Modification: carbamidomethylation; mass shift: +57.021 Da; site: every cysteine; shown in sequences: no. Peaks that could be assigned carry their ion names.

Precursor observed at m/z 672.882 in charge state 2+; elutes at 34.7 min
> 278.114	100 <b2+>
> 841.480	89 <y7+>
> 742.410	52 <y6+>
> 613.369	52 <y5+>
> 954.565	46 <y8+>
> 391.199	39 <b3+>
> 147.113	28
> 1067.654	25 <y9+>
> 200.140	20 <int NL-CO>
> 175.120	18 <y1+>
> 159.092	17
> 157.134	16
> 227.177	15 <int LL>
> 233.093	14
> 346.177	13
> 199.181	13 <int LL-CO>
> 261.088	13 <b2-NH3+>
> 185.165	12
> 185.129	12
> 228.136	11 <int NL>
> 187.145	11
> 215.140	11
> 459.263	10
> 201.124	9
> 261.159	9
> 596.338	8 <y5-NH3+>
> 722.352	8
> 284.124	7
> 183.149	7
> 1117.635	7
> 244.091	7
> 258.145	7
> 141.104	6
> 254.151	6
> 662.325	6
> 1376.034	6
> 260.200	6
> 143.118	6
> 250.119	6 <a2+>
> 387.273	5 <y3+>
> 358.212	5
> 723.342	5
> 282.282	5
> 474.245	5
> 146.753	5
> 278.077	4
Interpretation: YNLLVEPEIVR
Reliability: 0.99
Theoretical neutral mass: 1343.7449 Da
Intensity explained: 65%
Bond coverage: 7 of 10
Measured neutral mass: 1343.749 Da
Order not fixed by the main ion series: Y1-N2, P7-E8, I9-V10

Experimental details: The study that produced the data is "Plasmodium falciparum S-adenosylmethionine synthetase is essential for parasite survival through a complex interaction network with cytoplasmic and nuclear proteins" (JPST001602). Recorded for this sample: organism: Plasmodium falciparum; strain: NF54; extract: streptavidin pull-down of biotinylated proteins; method: nanoLC-MS/MS Orbitrap Exploris 480 DDA positive mode. Protein cleavage by trypsin. Ions fragmented via HCD.